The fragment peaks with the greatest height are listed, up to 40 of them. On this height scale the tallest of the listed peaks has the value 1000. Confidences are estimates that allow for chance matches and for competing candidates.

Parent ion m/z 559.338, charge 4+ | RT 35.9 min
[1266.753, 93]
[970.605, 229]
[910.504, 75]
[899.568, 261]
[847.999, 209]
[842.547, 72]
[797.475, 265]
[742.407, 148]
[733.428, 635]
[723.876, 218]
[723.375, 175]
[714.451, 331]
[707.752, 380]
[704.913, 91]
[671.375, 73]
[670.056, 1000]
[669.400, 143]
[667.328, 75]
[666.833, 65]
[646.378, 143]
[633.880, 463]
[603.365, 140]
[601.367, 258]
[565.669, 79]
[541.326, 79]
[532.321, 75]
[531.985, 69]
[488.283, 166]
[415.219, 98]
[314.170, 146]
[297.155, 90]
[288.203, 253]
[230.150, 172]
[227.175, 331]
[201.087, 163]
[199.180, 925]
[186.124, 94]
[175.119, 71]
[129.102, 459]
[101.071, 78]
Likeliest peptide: LLAELTKGAAPAQAGKLLAELR 0.99
PTMs: none; Formula: C100H176N28O29; Monoisotopic mass: 2233.3158 Da; Share of listed intensity explained: 86%; Bond coverage: 18 of 21; Source protein: Sel1 domain protein repeat-containing protein (Amuc_2163, B2UPU2); Location: 258-279
Peak identities:
ion	m/z
y20^3	670.056
a2	199.180
y15^2	733.428
y12^2	633.880
y21^3	707.752
y6	714.451
b2	227.175
y16^2	797.475
y8	899.568
y5	601.367
y2	288.203
y9	970.605
y17^2	847.999
int. TK	230.150
y4	488.283
int. AE	201.087
int. LAE	314.170
y19^3	646.378
y13^2	669.400
y18^3	603.365
int. AELT	415.219
int. KG	186.124
y12	1266.753
y14^2	704.913
int. PAQ	297.155
y10-NH3^2	541.326
y17^3	565.669
immonium Q	101.071
y16^3 iso1	532.321
y7	842.547
y1	175.119
y16^3	531.985

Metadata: The sample was obtained from Akkermansia muciniphila ATCC BAA-835. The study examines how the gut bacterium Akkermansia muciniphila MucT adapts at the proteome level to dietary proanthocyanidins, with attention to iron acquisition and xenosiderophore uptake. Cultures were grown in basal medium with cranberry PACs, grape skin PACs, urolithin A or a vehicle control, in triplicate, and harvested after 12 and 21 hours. Recorded for this sample: strain: MucT (ATCC BAA-835); material: cells; medium: basal medium; treatment: vehicle control; time: 21 h. Digest: trypsin. Precursors were fragmented using HCD; instrument: Orbitrap Exploris 480.